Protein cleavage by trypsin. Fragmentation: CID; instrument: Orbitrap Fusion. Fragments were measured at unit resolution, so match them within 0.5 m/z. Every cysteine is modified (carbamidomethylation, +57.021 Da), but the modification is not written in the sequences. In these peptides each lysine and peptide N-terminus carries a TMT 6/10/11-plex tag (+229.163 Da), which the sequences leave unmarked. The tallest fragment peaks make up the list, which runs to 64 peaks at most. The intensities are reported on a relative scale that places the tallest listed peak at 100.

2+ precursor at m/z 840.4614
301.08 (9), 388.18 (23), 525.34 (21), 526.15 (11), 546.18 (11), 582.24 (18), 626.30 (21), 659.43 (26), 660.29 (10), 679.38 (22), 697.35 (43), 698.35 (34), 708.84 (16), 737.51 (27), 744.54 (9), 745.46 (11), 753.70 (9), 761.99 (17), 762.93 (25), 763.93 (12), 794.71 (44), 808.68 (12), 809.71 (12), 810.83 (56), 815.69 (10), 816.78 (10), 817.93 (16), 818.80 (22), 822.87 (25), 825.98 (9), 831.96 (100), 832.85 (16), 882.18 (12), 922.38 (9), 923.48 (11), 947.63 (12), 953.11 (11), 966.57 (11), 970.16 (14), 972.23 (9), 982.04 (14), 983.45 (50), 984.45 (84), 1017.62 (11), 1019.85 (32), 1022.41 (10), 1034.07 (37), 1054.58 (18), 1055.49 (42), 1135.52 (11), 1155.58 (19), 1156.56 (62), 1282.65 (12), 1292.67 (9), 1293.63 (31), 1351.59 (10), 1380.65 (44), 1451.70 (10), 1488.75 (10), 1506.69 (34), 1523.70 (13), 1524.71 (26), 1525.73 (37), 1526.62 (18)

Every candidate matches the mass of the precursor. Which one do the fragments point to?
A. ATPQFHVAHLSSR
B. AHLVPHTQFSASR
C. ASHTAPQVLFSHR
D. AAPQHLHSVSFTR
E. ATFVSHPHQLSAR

Selected: C, ASHTAPQVLFSHR.

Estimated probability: 0.99
Annotation: 301.08 (b1) | 388.18 (b2) | 525.34 (b3) | 546.18 (y4) | 626.30 (b4) | 659.43 (y5) | 660.29 (y5+i) | 679.38 (b5-H2O) | 697.35 (b5) | 922.38 (b7) | 966.57 (y8-NH3) | 983.45 (y8) | 1054.58 (y9) | 1155.58 (y10) | 1292.67 (y11) | 1351.59 (b11-NH3) | 1488.75 (b12-NH3)